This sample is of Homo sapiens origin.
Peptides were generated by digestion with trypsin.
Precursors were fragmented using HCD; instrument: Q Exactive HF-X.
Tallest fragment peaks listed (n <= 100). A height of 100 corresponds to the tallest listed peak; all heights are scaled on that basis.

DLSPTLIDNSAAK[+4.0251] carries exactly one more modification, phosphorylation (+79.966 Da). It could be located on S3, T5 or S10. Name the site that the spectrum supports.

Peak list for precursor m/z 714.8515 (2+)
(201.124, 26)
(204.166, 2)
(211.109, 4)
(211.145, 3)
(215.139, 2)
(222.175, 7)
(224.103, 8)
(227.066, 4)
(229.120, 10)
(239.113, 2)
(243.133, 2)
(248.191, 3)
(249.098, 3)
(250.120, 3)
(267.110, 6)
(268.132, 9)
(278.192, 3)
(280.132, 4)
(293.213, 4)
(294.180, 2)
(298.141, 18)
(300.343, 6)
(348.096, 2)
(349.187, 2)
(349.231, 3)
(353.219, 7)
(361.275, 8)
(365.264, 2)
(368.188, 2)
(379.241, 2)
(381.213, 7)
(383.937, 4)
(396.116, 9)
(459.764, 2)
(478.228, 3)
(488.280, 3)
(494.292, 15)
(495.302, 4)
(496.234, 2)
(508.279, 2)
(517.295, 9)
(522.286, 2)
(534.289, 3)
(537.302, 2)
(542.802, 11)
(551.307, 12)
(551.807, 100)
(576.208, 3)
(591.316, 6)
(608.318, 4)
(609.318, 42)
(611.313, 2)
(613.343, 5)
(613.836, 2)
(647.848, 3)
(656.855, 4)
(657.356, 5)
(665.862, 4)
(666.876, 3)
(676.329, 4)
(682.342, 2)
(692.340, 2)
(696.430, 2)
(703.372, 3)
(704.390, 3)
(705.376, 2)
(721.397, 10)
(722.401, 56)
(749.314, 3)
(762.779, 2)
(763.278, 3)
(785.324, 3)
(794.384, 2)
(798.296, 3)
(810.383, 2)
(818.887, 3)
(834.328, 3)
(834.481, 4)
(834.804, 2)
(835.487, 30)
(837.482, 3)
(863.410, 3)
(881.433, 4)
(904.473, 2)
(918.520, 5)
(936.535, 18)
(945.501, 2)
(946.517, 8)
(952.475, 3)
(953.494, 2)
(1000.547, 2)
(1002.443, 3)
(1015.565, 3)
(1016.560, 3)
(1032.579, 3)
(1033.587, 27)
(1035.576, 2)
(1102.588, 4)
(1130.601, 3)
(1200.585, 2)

The answer is S3, corresponding to DLS[+79.9663]PTLIDNSAAK[+4.0251]. The ions y10++ at 517.295, y9+ at 936.535 and y10+ at 1033.587 fit S3 and not T5. y8+ at 835.487, y9+ at 936.535 and y10+ at 1033.587 can be explained by S3 but not by S10.

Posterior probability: 99%
Fragment annotation: {"y2+": 222.175, "y3+": 293.213, "y5+": 494.292, "y6+": 609.318, "y7+": 722.401, "y8+": 835.487, "y9+": 936.535, "y10+": 1033.587, "y10++": 517.295, "y11+": 1200.585, "b2+": 229.120, "b3+": 396.116, "y2-H2O+": 204.166, "y7-H2O+": 704.390, "y7-NH3+": 705.376, "y9-H2O+": 918.520, "y9-H2O++": 459.764, "y10-H2O+": 1015.565, "y10-NH3+": 1016.560, "y11-H3PO4++": 551.807, "b2-H2O+": 211.109, "b3-H3PO4+": 298.141, "b5-H2O+": 576.208, "a2+": 201.124, "prec-H3PO4++": 665.862, "internal-TL": 215.139}